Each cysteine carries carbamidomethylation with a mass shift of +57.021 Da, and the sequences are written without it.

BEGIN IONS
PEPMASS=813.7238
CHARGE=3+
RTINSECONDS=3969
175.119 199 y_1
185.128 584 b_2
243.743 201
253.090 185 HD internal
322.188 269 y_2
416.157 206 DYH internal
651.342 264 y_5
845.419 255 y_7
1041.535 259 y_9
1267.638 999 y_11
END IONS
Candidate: IAEGGTLDYHDPEPVGHSIEFR
Estimated confidence: 0.90
Mods: none
Monoisotopic mass: 2438.1503 Da
Mass error: -0.3 ppm
Matched intensity: 94%
Bonds covered: 7 of 21
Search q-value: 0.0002
Observed mass: 2438.150 Da

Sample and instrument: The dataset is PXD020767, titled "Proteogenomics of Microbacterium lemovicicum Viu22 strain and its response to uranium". The sample derives from Microbacterium sp. LEw-1055. The sample: strain: Viu22. Proteolysis was carried out with trypsin. The mass spectrometer used for acquisition was Q Exactive HF.